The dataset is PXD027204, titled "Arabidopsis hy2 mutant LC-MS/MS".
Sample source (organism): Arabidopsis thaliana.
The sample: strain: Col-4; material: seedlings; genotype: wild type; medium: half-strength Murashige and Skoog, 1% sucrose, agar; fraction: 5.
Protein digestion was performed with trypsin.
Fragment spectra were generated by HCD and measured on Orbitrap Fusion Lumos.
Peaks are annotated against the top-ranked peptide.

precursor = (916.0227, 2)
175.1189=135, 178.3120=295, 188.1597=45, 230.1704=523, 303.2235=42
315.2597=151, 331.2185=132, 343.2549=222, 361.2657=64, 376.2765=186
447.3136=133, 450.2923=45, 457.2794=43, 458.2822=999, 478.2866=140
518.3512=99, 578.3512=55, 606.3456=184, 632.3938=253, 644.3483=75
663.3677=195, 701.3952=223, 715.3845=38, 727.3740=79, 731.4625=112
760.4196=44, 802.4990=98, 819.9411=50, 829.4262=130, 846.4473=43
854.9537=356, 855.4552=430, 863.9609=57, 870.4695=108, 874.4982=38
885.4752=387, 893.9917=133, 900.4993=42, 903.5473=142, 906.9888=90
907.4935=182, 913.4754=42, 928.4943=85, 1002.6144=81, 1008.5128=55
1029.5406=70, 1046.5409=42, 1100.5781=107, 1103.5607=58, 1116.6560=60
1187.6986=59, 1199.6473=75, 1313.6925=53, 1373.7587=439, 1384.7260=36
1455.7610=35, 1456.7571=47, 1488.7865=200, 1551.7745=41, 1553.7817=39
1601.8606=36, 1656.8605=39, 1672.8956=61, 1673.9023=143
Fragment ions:
m/z 376.2765: y1 +K(+229.16)
m/z 447.3136: y2 +A
m/z 518.3512: y3 +A
m/z 632.3938: y4 +N
m/z 731.4625: y5 +V
m/z 802.4990: y6 +A
m/z 903.5473: y7 +T
m/z 1002.6144: y8 +V
m/z 1116.6560: y9 +N
m/z 1187.6986: y10 +A
m/z 1373.7587: y12 +GE
m/z 1488.7865: y13 +N(+0.98)
m/z 343.2549: b1 +(+229.16)-I
m/z 458.2822: b2 +N(+0.98)
m/z 644.3483: b4 +GE
m/z 715.3845: b5 +A
m/z 829.4262: b6 +N
m/z 928.4943: b7 +V
m/z 1029.5406: b8 +T
m/z 1100.5781: b9 +A
m/z 1199.6473: b10 +V
m/z 1313.6925: b11 +N
m/z 1384.7260: b12 +A
m/z 1455.7610: b13 +A
m/z 315.2597: a1
m/z 900.4993: a7
m/z 230.1704: whole tag
m/z 1456.7571: b13 13C
First choice: (+229.16)-IN(+0.98)GEANVTAVNAAK(+229.16)
Reliability: 0.99
Alternatives: none
Molecular formula: C73[13C]8H137N19[15N]2O26
Monoisotopic mass: 1830.0253 Da
Precursor mass error: +3.0 ppm
Explained intensity: 52%
Bonds covered: 12 of 13
Precursor neutral mass: 1830.031 Da
Order not shown by the fragments: G3-E4